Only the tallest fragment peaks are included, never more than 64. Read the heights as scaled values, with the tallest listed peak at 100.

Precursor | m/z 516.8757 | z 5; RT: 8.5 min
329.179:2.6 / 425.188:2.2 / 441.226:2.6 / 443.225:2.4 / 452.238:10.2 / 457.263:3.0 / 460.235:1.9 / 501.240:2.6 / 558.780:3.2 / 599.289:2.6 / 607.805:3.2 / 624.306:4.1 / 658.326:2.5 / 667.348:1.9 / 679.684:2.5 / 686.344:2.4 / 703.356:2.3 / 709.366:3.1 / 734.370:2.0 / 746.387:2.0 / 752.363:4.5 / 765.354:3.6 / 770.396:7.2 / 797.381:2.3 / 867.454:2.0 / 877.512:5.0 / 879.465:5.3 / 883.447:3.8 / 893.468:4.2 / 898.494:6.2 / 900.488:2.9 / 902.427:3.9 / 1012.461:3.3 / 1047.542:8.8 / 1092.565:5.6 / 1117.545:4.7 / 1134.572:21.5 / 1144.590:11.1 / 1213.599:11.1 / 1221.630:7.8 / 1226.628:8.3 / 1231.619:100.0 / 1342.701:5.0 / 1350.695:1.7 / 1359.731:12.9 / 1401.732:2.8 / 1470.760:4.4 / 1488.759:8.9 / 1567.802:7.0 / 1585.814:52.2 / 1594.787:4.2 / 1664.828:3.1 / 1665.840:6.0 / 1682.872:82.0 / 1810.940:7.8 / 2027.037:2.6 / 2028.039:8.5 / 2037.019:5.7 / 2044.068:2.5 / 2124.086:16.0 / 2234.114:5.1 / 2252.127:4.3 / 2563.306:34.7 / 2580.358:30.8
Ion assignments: 460.235 = y8(2+), 1047.542 = y9 +K, 1134.572 = y10 +S, 1231.619 = y11 +P, 1359.731 = y12 +K, 1488.759 = y13 +E, 1585.814 = y14 +P, 1682.872 = y15 +P, 1810.940 = y16 +K, 2027.037 = y18 +SE, 2124.086 = y19 +P, 1226.628 = y22(2+) +AKE, 457.263 = b4, 770.396 = b7 +PSE, 898.494 = b8 +K, 1092.565 = b10 +PP, 1221.630 = b11 +E, 686.344 = y6-NH3, 902.427 = y8-NH3, 1117.545 = y10-NH3, 558.780 = y10-H2O(2+), 1213.599 = y11-H2O, 607.805 = y11-NH3(2+), 1342.701 = y12-NH3, 1470.760 = y13-H2O, 1567.802 = y14-H2O, 1664.828 = y15-H2O, 1665.840 = y15-NH3, 441.226 = b8-NH3(2+), 2580.358 = precursor, 329.179 = internal-AKE, 452.238 = internal-EKPP
Sequence: KAKEPSEKPPEKPSKSERVRGES
Certainty: 99%
Runners-up: none
PTMs: none
Chemical formula: C109H186N34O38
Precursor mass error: -9.5 ppm
Share of listed intensity explained: 75%
Cleavages seen: 12 of 22
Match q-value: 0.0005
Observed mass: 2579.342 Da

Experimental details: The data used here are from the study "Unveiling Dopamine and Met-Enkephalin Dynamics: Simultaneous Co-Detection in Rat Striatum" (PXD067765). The sample was taken from Rattus norvegicus. Conditions of this sample: material: striatal slice releasate; extract: C18 microbead capture. Digestion: none; peptides measured without protease treatment. The instrument in this experiment was timsTOF Pro 2.